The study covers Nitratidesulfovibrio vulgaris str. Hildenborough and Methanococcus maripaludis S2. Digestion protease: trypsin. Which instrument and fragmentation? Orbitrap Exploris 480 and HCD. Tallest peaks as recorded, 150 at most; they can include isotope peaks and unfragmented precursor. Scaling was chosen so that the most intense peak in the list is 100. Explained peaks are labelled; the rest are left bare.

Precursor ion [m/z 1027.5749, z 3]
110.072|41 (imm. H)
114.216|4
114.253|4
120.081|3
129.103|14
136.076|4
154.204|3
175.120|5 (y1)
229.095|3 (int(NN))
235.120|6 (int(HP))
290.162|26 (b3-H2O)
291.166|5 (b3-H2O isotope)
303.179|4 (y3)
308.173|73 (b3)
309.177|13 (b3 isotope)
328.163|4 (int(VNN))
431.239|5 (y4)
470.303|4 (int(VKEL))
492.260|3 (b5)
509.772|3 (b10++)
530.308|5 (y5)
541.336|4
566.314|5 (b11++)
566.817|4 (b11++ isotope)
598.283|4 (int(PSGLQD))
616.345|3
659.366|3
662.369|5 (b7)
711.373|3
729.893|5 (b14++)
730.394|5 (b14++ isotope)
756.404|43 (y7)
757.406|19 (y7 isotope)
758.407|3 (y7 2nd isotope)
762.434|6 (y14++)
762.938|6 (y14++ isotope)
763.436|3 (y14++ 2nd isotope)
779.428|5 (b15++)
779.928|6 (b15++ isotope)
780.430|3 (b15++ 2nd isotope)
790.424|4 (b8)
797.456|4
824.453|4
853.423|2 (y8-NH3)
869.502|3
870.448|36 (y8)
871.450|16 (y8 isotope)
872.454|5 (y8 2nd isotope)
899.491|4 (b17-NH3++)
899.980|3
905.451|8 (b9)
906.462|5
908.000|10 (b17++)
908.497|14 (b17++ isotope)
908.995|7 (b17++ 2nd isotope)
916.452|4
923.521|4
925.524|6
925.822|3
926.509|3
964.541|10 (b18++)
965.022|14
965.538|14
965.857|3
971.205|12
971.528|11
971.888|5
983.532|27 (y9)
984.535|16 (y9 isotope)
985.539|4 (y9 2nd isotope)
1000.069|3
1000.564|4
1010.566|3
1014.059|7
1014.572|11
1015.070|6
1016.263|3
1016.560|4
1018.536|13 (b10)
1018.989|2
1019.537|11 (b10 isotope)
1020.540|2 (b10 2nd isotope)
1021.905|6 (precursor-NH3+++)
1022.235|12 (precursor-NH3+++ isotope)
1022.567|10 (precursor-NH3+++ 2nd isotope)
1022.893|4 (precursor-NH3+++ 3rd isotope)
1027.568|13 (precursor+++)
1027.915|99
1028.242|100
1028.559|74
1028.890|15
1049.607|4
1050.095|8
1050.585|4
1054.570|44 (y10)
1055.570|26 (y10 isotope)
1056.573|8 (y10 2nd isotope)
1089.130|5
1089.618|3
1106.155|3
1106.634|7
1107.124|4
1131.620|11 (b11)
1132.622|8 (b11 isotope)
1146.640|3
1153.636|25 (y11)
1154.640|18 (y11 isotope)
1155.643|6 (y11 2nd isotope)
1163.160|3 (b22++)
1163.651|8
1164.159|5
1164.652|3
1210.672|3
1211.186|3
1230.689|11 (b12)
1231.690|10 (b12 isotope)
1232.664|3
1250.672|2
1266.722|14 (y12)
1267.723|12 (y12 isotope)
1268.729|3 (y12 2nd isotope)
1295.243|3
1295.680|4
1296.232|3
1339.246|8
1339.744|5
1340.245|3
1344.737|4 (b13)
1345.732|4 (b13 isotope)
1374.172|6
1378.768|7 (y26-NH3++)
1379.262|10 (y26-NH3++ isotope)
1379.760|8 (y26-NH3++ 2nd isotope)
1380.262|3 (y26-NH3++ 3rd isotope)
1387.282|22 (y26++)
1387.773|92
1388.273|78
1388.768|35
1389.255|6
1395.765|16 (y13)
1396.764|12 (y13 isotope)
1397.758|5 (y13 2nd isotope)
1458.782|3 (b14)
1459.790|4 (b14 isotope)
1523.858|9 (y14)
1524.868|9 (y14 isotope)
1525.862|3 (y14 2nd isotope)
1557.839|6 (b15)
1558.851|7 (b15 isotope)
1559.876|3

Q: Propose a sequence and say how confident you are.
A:
1. GLHPSGLQDILVNNVKELVALNPEVQGAR: 99%

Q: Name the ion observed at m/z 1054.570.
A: m/z: 1054.570 | Ion: y10 | Description: the last 10 residues (ALNPEVQGAR), charge 1+

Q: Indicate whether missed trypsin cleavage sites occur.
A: 1: after K16.

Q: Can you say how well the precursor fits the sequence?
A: That is an error of +8.1 ppm, since the calculated m/z is 1027.5666.

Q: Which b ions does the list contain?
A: b3, b5, b7, b8, b9, b10, b11, b12, b13, b14, b15, b17, b18 and b22.